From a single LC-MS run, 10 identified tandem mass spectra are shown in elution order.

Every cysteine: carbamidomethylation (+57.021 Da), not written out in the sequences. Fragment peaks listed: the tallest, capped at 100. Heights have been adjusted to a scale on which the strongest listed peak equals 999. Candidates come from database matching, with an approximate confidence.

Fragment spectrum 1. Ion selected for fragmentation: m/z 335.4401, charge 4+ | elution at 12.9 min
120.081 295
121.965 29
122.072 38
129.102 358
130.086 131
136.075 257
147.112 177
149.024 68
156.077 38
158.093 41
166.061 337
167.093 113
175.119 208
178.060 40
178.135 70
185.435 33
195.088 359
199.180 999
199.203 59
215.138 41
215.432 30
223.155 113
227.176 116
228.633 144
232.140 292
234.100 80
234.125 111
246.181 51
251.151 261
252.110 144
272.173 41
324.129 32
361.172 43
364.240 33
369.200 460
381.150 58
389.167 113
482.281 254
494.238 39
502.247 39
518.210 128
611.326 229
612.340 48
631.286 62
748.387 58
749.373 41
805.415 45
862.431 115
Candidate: LIIHGGHELHGR
Match confidence: 99%
Matched peaks: {"y1 +R": 175.119, "y2 +G": 232.140, "y3 +H": 369.200, "y4 +L": 482.281, "y5 +E": 611.326, "y6 +H": 748.387, "y7 +G": 805.415, "y8 +G": 862.431, "b2 +LI": 227.176, "y1-NH3": 158.093, "a2": 199.180, "int HG-CO": 167.093, "int HG": 195.088, "int IH-CO": 223.155, "int IH": 251.151, "int HGG": 252.110, "int GHE": 324.129, "int GGHE": 381.150, "int HGGH": 389.167}

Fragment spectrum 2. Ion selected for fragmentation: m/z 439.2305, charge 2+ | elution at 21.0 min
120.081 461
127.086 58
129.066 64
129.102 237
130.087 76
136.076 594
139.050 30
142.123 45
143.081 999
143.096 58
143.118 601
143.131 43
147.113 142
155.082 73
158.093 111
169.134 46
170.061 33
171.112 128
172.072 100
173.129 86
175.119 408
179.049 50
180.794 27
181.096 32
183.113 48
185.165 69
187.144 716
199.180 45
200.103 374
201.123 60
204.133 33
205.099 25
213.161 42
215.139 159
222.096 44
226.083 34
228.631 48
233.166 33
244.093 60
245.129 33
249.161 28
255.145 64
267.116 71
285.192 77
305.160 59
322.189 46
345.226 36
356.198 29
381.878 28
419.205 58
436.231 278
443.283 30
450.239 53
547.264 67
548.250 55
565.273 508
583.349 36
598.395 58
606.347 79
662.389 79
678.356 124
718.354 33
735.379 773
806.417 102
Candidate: AAGLENFR
Match confidence: 99%
Matched peaks: {"y1 +R": 175.119, "y2 +F": 322.189, "y3 +N": 436.231, "y4 +E": 565.273, "y5 +L": 678.356, "y6 +G": 735.379, "y7 +A": 806.417, "b2 +AA": 143.081, "b3 +G": 200.103, "y1-NH3": 158.093, "y2-NH3": 305.160, "y3-NH3": 419.205, "y4-H2O": 547.264, "y4-NH3": 548.250, "y6-NH3": 718.354, "int AG": 129.066, "int GL-CO": 143.118, "int GL": 171.112, "int EN-H2O": 226.083, "int EN": 244.093, "imm. F": 120.081}

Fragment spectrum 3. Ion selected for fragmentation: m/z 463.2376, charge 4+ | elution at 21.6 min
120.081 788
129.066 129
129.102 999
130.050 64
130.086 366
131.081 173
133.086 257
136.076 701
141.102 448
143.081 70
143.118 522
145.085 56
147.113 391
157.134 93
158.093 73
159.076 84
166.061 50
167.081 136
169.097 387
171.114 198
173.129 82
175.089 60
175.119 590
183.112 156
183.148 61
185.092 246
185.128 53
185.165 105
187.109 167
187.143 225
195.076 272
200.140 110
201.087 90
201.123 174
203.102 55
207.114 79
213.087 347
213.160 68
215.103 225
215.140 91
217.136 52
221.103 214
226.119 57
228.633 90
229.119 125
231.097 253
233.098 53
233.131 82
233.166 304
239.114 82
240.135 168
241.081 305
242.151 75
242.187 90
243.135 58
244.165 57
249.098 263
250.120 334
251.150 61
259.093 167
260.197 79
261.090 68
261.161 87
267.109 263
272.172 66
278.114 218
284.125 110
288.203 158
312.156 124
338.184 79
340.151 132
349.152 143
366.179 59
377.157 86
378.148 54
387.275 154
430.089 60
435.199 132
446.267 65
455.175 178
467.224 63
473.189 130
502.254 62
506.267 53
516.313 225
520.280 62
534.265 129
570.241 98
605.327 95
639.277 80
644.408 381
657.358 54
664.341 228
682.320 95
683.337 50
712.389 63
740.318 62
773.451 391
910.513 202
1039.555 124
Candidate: EEVDPAAVEHEKEVLR
Match confidence: 99%
Matched peaks: {"y1 +R": 175.119, "y2 +L": 288.203, "y3 +V": 387.275, "y4 +E": 516.313, "y5 +K": 644.408, "y6 +E": 773.451, "y7 +H": 910.513, "y8 +E": 1039.555, "y8²⁺": 520.280, "b2 +EE": 259.093, "b4 +VD": 473.189, "b5 +P": 570.241, "y1-NH3": 158.093, "b2-H2O": 241.081, "b3-H2O": 340.151, "b4-H2O": 455.175, "a2": 231.097, "int PAA": 240.135, "int AAV": 242.151, "int DPA": 284.125, "int VDP": 312.156, "int VEH": 366.179}

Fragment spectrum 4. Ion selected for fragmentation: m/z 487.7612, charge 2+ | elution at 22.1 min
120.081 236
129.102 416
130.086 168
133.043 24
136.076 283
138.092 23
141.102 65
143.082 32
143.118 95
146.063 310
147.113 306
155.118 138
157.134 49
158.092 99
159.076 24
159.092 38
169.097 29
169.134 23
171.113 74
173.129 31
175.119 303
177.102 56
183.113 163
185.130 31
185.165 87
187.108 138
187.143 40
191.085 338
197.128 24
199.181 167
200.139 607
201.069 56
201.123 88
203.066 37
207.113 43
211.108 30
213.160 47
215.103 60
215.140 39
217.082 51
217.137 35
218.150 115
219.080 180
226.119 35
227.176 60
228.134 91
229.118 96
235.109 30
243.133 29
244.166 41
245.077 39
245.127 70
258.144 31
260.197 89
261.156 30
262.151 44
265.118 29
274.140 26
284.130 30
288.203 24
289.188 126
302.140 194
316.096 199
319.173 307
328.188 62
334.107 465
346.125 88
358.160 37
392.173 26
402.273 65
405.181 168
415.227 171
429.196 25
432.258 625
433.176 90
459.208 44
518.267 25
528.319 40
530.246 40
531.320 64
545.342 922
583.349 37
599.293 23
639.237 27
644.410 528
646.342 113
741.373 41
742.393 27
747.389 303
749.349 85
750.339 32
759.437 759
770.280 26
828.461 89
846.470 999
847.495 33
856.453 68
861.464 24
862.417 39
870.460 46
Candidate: NLTDELAAK
Match confidence: 99%
Matched peaks: {"y1 +K": 147.113, "y2 +A": 218.150, "y3 +A": 289.188, "y4 +L": 402.273, "y5 +E": 531.320, "y6 +D": 646.342, "y7 +T": 747.389, "b2 +NL": 228.134, "y1-H2O": 129.102, "y1-NH3": 130.086, "y2-NH3": 201.123, "b2-NH3": 211.108, "a2": 200.139}

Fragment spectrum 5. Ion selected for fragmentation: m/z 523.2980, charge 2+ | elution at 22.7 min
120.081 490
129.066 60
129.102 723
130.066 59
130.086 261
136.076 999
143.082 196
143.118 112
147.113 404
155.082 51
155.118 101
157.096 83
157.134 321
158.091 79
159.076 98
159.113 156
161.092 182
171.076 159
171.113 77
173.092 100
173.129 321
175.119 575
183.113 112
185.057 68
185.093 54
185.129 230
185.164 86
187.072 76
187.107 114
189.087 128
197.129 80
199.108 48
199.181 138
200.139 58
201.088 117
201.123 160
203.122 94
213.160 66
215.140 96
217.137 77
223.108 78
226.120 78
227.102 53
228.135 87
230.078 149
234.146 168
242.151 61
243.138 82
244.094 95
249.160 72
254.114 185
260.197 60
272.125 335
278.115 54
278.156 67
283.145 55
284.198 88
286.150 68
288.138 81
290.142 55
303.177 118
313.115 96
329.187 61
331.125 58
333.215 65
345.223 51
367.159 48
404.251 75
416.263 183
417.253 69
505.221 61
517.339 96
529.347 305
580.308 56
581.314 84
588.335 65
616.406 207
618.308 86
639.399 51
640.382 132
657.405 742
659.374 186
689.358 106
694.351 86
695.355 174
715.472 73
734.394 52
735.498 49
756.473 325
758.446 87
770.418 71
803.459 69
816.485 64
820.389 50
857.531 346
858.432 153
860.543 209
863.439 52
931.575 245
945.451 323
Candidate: DNTVVLAVSK
Match confidence: 90%
Matched peaks: {"y1 +K": 147.113, "y2 +S": 234.146, "y3 +V": 333.215, "y4 +A": 404.251, "y5 +L": 517.339, "y6 +V": 616.406, "y7 +V": 715.472, "b2 +DN": 230.078, "b3 +T": 331.125, "y1-H2O": 129.102, "y1-NH3": 130.086, "b3-H2O": 313.115}

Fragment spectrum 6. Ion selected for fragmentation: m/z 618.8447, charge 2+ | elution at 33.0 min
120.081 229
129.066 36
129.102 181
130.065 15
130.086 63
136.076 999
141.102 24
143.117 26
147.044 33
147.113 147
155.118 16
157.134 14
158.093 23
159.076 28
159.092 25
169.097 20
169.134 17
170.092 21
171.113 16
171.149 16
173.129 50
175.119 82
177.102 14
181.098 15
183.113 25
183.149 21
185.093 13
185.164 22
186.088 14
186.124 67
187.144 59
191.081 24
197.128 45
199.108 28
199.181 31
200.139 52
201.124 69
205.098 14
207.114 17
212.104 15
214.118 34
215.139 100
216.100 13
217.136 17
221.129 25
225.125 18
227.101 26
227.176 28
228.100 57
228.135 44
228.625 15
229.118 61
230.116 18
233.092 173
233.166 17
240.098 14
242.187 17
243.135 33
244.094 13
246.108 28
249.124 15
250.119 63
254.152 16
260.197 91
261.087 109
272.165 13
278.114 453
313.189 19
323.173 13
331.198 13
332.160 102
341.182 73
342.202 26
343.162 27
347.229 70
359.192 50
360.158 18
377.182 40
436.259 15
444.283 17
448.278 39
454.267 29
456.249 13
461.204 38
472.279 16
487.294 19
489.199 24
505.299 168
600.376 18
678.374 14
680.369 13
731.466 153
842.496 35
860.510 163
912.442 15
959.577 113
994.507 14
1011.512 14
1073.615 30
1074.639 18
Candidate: YNVELLGTSLK
Match confidence: 99%
Matched peaks: {"y1 +K": 147.113, "y2 +L": 260.197, "y3 +S": 347.229, "y4 +T": 448.278, "y5 +G": 505.299, "y7 +LL": 731.466, "y8 +E": 860.510, "y9 +V": 959.577, "y10 +N": 1073.615, "b2 +YN": 278.114, "b3 +V": 377.182, "y1-H2O": 129.102, "y1-NH3": 130.086, "y2-H2O": 242.187, "y6-H2O": 600.376, "y8-H2O": 842.496, "b2-NH3": 261.087, "b3-NH3": 360.158, "b4-NH3": 489.199, "a2": 250.119, "int LG-CO": 143.117, "int GT": 159.076, "int LG": 171.113, "int SL-CO": 173.129, "int SL-H2O": 183.113, "int NV-CO": 186.124, "int LL-CO": 199.181, "int SL": 201.124, "int NV": 214.118, "int EL-CO": 215.139, "int EL-H2O": 225.125, "int LL": 227.176, "int GTS-H2O": 228.100, "int VE": 229.118, "int EL": 243.135, "int GTS": 246.108, "int VEL": 342.202, "int NVE": 343.162, "int LGTS": 359.192, "int NVEL": 456.249, "imm. Y": 136.076}

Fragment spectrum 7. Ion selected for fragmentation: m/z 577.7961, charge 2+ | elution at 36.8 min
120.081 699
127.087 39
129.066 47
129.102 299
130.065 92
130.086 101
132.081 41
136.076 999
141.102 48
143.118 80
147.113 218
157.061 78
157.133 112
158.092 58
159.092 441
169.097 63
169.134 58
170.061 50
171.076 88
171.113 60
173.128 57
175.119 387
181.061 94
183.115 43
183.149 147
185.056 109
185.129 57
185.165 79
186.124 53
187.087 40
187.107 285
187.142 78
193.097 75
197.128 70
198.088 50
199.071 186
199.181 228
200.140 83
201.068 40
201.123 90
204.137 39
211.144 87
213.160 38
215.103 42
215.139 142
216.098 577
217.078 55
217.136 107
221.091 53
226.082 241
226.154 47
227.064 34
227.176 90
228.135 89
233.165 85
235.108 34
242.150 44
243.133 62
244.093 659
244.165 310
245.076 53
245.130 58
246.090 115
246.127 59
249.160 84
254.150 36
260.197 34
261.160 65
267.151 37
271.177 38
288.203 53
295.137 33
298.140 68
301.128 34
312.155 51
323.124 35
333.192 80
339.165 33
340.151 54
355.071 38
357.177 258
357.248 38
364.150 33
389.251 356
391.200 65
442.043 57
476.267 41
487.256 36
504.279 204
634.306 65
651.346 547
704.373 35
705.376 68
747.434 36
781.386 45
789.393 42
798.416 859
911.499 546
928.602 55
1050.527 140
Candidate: NELFFDTLR
Match confidence: 99%
Matched peaks: {"y1 +R": 175.119, "y2 +L": 288.203, "y3 +T": 389.251, "y4 +D": 504.279, "y5 +F": 651.346, "y6 +F": 798.416, "y7 +L": 911.499, "b2 +NE": 244.093, "b3 +L": 357.177, "y1-NH3": 158.092, "y2-NH3": 271.177, "y4-NH3": 487.256, "y6-NH3": 781.386, "y6-NH3²⁺": 391.200, "b2-H2O": 226.082, "b2-NH3": 227.064, "b3-H2O": 339.165, "b3-NH3": 340.151, "a2": 216.098, "int TL-CO": 187.142, "int TL-H2O": 197.128, "int TL": 215.139, "int LF-CO": 233.165, "int EL": 243.133, "int LF": 261.160, "int FDT": 364.150, "imm. F": 120.081}

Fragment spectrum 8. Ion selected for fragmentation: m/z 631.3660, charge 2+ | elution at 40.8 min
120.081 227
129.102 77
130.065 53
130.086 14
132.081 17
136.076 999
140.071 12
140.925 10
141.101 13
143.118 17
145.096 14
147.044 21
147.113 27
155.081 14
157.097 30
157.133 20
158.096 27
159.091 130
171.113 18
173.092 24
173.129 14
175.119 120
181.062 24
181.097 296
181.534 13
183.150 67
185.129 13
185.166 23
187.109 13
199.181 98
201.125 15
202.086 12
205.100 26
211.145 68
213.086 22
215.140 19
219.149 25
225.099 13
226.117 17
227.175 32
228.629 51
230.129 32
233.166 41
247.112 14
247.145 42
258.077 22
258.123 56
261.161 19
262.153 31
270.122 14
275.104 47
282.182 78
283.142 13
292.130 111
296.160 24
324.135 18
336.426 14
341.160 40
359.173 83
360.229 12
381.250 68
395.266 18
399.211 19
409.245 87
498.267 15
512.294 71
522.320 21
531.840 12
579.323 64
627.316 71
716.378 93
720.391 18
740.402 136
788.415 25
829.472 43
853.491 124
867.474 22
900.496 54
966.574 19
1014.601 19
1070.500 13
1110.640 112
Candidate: [Gln->pyro-Glu]-QALIILDIHSR
Match confidence: 99%
Matched peaks: {"y1 +R": 175.119, "y2 +S": 262.153, "y3 +H": 399.211, "y4 +I": 512.294, "y5 +D": 627.316, "y6 +L": 740.402, "y7 +I": 853.491, "y8 +I": 966.574, "b3 +[Gln->pyro-Glu]-QAL": 296.160, "b4 +I": 409.245, "b5 +I": 522.320, "a2": 155.081, "a4": 381.250}

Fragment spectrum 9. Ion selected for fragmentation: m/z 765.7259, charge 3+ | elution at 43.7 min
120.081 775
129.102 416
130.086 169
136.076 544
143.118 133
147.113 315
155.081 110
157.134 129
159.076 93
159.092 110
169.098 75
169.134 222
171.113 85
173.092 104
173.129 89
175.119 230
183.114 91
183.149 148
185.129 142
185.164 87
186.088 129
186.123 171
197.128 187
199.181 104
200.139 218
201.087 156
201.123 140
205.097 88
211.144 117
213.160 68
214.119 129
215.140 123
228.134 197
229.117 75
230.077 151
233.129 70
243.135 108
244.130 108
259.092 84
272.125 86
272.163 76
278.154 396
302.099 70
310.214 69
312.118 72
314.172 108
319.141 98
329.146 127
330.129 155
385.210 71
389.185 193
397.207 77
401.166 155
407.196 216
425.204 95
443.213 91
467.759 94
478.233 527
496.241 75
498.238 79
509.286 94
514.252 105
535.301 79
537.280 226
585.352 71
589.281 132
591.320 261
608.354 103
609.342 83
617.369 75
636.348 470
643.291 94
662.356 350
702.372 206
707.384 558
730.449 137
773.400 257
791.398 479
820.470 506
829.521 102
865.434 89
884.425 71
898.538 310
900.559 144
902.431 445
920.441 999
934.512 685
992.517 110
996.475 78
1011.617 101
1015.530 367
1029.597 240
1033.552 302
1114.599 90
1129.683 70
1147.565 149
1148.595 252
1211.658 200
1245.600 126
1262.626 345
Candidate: TGIQHVALNVDNIEEAIAEMK
Match confidence: 99%
Matched peaks: {"y1 +K": 147.113, "y2 +M": 278.154, "y3 +E": 407.196, "y4 +A": 478.233, "y5 +I": 591.320, "y6 +A": 662.356, "y7 +E": 791.398, "y8 +E": 920.441, "y10 +NI": 1147.565, "b2 +TG": 159.076, "b3 +I": 272.163, "b5 +QH": 537.280, "b6 +V": 636.348, "b7 +A": 707.384, "b8 +L": 820.470, "b9 +N": 934.512, "b9²⁺": 467.759, "y1-H2O": 129.102, "y1-NH3": 130.086, "y3-H2O": 389.185, "y8-H2O": 902.431, "a5": 509.286, "a6": 608.354, "int GI-CO": 143.118, "int AL-CO": 157.134, "int GI": 171.113, "int EA-CO": 173.092, "int AL": 185.129, "int NV-CO": 186.123, "int LN-CO": 200.139, "int EA": 201.087, "int NV": 214.119, "int IE-CO": 215.140, "int LN": 228.134, "int DN": 230.077, "int IE": 243.135, "int EE": 259.092, "int EEA-H2O": 312.118, "int EAI": 314.172, "int NVD": 329.146, "int EEA": 330.129, "int EAIA": 385.210, "int IEEA": 443.213}

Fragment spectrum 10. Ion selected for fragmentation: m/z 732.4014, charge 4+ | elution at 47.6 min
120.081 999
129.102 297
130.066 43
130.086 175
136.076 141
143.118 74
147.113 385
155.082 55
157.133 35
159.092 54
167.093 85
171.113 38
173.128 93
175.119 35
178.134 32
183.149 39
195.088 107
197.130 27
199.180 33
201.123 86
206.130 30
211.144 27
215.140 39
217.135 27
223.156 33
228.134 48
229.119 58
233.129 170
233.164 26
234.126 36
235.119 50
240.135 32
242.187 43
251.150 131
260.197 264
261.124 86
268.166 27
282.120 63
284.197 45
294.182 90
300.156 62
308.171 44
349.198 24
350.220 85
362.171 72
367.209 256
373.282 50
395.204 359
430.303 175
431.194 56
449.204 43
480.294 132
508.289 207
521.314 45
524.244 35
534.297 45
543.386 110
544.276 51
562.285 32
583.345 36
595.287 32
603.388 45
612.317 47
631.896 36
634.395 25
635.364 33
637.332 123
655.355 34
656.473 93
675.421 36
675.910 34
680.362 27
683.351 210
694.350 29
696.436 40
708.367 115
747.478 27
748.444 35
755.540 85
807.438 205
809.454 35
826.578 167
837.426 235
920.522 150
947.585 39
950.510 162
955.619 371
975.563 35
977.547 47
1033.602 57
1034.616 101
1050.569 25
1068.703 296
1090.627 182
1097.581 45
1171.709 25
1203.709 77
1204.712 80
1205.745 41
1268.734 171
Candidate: LHVFDAPGLFPYTSLPHTSILVNLFK
Match confidence: 99%
Matched peaks: {"y1 +K": 147.113, "y2 +F": 294.182, "y4 +NL": 521.314, "y9": 1034.616, "y11 +PH": 1268.734, "b2 +LH": 251.150, "b3 +V": 350.220, "b5 +FD": 612.317, "b6 +A": 683.351, "b8 +PG": 837.426, "b9 +L": 950.510, "b10 +F": 1097.581, "b19³⁺": 694.350, "y1-H2O": 129.102, "y1-NH3": 130.086, "a2": 223.156, "a6": 655.355, "int PGL": 268.166, "int VFD": 362.171, "int FDAP": 431.194, "int PYTS": 449.204, "int PYTSL": 562.285, "imm. F": 120.081, "imm. Y": 136.076}

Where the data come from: Digestion protease: trypsin. Acquisition: HCD on Q Exactive HF.